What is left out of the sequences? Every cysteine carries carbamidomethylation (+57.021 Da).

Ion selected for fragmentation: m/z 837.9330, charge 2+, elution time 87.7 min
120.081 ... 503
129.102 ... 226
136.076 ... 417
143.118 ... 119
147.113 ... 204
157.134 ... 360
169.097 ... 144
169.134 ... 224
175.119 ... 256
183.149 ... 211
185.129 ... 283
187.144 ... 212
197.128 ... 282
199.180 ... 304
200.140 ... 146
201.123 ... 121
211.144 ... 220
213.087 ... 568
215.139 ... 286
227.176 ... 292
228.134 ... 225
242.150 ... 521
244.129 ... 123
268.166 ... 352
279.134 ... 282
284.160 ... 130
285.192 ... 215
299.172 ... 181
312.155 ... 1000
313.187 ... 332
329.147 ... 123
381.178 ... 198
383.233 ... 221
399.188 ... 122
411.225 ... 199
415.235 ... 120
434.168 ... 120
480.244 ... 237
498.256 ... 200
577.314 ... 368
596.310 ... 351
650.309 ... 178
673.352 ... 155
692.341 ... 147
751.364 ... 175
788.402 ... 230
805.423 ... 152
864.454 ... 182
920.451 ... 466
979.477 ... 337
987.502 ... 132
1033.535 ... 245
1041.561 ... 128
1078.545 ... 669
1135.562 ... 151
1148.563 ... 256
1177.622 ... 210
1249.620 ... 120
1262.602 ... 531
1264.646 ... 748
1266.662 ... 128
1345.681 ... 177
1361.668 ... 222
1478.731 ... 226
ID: VPDVSVVDLTCTLEK, 99%
Modifications: only the fixed ones
Monoisotopic mass: 1673.8546 Da
Mass error: -1.9 ppm
Explained intensity: 34%
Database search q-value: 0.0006
Measured neutral mass: 1673.851 Da
Termini: one end was not made by the enzyme
Identified fragments:
129.102 y1-H2O
147.113 y1
169.134 a2
197.128 b2
284.160 a3
312.155 b3
399.188 internal-PDVS
411.225 b4
480.244 b5-H2O
498.256 b5
673.352 y12-H2O²⁺
751.364 y6
788.402 y14²⁺
864.454 y7
979.477 y8
1078.545 y9
1177.622 y10
1264.646 y11
1478.731 y13

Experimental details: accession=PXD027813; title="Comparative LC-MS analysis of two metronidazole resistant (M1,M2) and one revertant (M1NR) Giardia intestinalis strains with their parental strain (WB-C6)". Organism of origin: Giardia lamblia ATCC 50803. Conditions of this sample: material: trophozoite cells; medium: TYI-S-33; strain: WB-C6; genotype: parental, metronidazole sensitive. Protease used: trypsin. The fragmentation method was HCD, and the measurements were made on Q Exactive Plus.